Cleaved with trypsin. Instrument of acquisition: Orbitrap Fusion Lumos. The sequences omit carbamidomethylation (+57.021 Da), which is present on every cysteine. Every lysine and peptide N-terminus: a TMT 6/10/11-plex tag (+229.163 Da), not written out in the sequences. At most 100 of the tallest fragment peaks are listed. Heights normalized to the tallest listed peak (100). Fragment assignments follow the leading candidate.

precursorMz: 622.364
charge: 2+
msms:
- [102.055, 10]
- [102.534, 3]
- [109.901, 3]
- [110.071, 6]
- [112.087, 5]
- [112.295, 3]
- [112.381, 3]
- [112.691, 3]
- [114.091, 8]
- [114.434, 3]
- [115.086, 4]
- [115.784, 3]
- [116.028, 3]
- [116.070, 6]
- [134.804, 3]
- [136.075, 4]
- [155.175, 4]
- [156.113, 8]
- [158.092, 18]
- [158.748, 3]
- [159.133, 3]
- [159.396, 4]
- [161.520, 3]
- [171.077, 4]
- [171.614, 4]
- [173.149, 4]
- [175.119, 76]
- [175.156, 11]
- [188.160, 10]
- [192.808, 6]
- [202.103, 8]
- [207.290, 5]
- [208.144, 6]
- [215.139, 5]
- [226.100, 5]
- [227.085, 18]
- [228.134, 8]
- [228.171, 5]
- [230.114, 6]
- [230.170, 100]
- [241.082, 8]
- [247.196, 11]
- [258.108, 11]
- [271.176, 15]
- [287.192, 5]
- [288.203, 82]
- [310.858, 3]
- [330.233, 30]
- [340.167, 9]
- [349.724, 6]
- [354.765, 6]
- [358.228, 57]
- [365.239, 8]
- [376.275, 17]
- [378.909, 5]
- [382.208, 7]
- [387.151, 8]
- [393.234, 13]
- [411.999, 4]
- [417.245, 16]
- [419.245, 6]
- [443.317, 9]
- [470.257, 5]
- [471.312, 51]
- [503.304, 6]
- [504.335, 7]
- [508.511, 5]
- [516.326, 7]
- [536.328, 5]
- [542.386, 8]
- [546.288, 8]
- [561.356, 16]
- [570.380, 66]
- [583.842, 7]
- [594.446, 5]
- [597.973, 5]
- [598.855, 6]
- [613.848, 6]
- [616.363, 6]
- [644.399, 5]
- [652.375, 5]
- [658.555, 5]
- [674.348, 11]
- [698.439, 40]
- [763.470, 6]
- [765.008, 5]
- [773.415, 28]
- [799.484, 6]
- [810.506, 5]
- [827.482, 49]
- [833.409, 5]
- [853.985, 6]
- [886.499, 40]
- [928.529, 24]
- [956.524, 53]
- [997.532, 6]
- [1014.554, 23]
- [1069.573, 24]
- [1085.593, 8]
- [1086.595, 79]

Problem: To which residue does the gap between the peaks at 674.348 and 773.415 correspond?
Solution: Gap of 99.067 observed, consistent with residue mass 99.068 for valine (V).

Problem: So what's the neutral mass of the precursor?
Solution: Computed: 1242.713 Da. Method: (m/z − 1.00728) × 2.

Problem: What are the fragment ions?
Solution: y1 = 175.119, y2 = 288.203, y3 = 417.245, y4 = 546.288, y5 = 674.348, y6 = 773.415, y7 = 886.499, b1 = 358.228, b2 = 471.312, b3 = 570.380, b4 = 698.439, b5 = 827.482, b6 = 956.524, y1-NH3 = 158.092, y2-NH3 = 271.176, a1 = 330.233, a2 = 443.317, a3 = 542.386, a5 = 799.484, a6 = 928.529, precursor-NH3 2+ = 613.848, int VQ = 228.134, int QE-CO = 230.114, int QE = 258.108, int QEE = 387.151, int LVQE = 470.257, E immonium = 102.055, R-NH3 immonium = 112.087, tag ion = 230.170

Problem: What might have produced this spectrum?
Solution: QLVQEELR
Confidence in the match: 99%
Next best: nothing close

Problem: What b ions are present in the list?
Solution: b1, b2, b3, b4, b5 and b6.

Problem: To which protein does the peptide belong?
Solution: Serine/threonine-protein kinase MRCK beta (Cdc42bpb, Q7TT50), residues 891 to 898.

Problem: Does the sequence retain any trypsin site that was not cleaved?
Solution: The peptide contains none.